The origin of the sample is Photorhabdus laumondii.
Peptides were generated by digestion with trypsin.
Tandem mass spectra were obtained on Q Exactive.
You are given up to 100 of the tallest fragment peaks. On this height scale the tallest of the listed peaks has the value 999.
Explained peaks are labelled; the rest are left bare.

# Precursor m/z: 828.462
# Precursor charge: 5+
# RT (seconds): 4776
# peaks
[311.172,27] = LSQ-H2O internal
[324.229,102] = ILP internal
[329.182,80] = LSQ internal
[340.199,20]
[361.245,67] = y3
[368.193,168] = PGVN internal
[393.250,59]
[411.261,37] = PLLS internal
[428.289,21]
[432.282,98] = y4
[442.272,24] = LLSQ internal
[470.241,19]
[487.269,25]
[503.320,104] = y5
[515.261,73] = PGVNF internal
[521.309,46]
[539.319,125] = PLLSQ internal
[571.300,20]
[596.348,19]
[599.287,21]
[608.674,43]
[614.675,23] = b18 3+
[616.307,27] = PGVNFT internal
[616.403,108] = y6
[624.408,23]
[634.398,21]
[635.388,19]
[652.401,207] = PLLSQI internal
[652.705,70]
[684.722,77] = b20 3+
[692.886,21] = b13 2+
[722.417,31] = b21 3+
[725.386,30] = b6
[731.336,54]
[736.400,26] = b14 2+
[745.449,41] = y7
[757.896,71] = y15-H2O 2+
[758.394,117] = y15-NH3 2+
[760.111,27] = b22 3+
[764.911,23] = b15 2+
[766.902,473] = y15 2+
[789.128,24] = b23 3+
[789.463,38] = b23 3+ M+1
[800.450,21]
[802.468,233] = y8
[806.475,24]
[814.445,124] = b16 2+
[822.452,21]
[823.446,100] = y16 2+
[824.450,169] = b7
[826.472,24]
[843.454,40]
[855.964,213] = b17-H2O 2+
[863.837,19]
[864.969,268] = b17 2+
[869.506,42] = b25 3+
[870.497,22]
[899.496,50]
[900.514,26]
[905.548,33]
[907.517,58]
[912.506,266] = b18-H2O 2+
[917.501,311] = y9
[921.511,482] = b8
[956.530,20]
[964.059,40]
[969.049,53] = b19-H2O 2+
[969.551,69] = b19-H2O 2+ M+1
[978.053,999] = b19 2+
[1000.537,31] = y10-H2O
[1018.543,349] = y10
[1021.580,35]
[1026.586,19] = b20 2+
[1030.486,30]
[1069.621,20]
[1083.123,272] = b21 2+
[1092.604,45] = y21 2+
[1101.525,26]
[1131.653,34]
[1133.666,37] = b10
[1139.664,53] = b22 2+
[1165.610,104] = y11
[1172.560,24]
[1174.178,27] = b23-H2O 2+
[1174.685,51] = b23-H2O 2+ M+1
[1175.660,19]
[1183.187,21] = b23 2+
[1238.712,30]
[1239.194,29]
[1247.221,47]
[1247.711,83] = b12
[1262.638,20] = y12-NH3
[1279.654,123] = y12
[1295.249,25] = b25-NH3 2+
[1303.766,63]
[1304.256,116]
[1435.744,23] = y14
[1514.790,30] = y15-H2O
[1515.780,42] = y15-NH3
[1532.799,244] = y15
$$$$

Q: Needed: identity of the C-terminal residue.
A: The residue is lysine (K).

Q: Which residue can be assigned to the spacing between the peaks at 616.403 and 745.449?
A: Here the gap is 129.046, a match for glutamate (E) with its residue mass of 129.043.

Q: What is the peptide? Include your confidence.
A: {"KPQEIEVPVIGGHSGVTILPLLSQIPGVNFTDGELAALTK": 0.99}

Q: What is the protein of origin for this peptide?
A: Malate dehydrogenase (mdh, Q7MYW9), residues 165 to 204.

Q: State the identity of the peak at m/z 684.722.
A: The ion b20 3+ gives the peak at m/z 684.722; it corresponds to the first 20 residues (KPQEIEVPVIGGHSGVTILP), charge 3+.